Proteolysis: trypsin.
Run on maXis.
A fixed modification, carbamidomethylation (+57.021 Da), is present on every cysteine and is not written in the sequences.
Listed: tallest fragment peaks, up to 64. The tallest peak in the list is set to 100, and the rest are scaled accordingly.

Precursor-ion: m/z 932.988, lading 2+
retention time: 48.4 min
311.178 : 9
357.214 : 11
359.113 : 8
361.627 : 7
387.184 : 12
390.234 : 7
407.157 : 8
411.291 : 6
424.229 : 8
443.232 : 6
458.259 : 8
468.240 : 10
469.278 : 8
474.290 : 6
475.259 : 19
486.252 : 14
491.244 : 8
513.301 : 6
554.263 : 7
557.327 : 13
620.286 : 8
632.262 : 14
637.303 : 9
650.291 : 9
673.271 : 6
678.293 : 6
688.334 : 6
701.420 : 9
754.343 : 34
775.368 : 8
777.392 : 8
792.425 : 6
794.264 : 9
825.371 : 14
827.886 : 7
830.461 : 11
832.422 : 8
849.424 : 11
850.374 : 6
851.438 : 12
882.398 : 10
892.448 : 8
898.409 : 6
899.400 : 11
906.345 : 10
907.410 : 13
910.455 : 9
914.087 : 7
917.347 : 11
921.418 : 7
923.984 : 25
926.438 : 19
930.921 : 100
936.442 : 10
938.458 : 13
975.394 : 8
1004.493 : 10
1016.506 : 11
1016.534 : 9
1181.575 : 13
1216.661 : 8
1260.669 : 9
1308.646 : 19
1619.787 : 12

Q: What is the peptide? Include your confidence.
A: VKETVYEWELLNDVK (prob. 99%)

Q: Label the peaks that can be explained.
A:
ion	m/z
y4+	475.259
y6+	701.420
y7+	830.461
y8+	1016.534
y10+	1308.646
b3+	357.214
b4+	458.259
b5+	557.327
b7+	849.424
b13+	1619.787
b7-NH3+	832.422
precursor-H2O++	923.984

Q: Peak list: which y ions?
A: y4, y6, y7, y8 and y10.